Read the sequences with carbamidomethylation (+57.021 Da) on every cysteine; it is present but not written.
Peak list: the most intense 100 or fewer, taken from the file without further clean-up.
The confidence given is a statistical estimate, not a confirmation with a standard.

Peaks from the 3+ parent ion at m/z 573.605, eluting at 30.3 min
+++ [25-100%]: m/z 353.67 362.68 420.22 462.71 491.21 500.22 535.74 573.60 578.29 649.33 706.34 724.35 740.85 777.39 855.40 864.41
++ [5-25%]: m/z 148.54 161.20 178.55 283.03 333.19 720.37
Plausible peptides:
1) THRNAGSMSGAASASASR (prob. 99%)
Chemical formula: C65H111N27O26S
Explained intensity: 92%
Observed mass: 1717.793 Da
Labelled peaks: y6 578.29; y7 649.33; b11(2+) 535.74; y10 864.41; p(3+) 573.60; y9 777.39; b7-H2O 706.34; b8 855.40; y4 420.22; b10-H2O(2+) 491.21; b7 724.35; b9-H2O(2+) 462.71; b7-H2O(2+) 353.67; y16(2+) 740.85; b7(2+) 362.68; b10(2+) 500.22; y8 720.37; y3 333.19

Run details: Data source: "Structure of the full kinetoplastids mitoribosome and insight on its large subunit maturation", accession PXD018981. Species in the dataset: Leishmania tarentolae and Trypanosoma cruzi cruzi. Enzymatic digestion was performed using trypsin. Acquired on Q Exactive.